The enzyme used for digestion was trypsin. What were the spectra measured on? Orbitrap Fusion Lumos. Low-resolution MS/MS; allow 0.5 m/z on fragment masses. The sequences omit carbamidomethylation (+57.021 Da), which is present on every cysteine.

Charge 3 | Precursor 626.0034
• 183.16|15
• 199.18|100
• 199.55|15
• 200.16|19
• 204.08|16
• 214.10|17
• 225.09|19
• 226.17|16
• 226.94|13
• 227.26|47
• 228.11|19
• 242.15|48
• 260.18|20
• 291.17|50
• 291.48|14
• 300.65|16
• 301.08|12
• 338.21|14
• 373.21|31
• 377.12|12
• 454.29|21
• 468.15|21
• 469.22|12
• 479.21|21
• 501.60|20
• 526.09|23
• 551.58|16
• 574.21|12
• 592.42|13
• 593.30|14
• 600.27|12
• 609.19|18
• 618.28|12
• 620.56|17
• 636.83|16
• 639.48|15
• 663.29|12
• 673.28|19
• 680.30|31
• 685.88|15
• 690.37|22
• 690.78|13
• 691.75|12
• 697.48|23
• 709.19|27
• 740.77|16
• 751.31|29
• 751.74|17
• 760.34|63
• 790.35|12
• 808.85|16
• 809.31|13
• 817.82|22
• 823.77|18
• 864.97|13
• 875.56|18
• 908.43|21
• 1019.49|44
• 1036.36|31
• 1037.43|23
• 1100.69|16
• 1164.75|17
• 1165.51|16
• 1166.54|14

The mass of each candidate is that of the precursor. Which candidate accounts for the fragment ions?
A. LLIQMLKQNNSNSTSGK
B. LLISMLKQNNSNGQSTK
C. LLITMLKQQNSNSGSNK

Option A. Ion types: b and y; matched: 13 for A, 3 for B and 6 for C.

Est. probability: 99%
Peaks accounted for: a2+ 199.18, y2+ 204.08, b2+ 227.26, y3+ 291.17, y5+ 479.21, y6+ 593.30, y12++ 639.48, y7-NH3+ 663.29, y7+ 680.30, b12-H2O++ 690.37, y9+ 908.43, y10+ 1036.36, y10+ isotope 1037.43